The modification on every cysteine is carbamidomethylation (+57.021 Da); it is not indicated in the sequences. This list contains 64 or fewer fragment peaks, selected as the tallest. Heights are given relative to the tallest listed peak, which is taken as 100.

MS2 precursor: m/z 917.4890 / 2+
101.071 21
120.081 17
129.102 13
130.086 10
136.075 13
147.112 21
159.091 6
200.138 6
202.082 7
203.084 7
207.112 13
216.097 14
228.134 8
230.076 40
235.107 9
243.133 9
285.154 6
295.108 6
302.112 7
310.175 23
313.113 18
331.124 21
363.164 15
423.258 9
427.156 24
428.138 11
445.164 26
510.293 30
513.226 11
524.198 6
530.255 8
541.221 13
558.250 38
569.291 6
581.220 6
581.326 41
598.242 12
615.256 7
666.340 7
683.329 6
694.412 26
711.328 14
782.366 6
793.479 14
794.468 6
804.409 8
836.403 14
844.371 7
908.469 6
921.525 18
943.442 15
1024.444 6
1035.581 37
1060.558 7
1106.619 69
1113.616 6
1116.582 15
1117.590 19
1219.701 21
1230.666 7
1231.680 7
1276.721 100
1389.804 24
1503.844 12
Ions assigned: y1 at 147.112 | y2 at 310.175 | y3 at 423.258 | y4 at 510.293 | y5 at 581.326 | y6 at 694.412 | y7 at 793.479 | y9 at 1035.581 | y10 at 1106.619 | y11 at 1219.701 | y12 at 1276.721 | y13 at 1389.804 | y14 at 1503.844 | b2 at 230.076 | b3 at 331.124 | b4 at 445.164 | b5 at 558.250 | y1-H2O at 129.102 | y1-NH3 at 130.086 | b3-H2O at 313.113 | b4-H2O at 427.156 | b4-NH3 at 428.138 | b5-NH3 at 541.221 | b6-NH3 at 598.242 | b7-NH3 at 711.328 | b8-NH3 at 782.366 | a2 at 202.082 | a5 at 530.255 | internal-NL-CO at 200.138 | internal-TN at 216.097 | internal-NL at 228.134 | internal-NLG at 285.154 | immonium Q at 101.071 | immonium Y at 136.075
Top hit: NDTNLGLANQVIASLYK
Probability correct: 0.99
PTMs: none
Calculated mass: 1832.9632 Da
Precursor mass error: +0.1 ppm
Intensity explained: 73%
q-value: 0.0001
Precursor neutral mass: 1832.963 Da

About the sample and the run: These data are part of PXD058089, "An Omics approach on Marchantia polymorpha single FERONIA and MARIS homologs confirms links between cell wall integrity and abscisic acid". The sample analysed here came from Marchantia polymorpha. For digestion, trypsin was used. Acquired on Q Exactive Plus with HCD.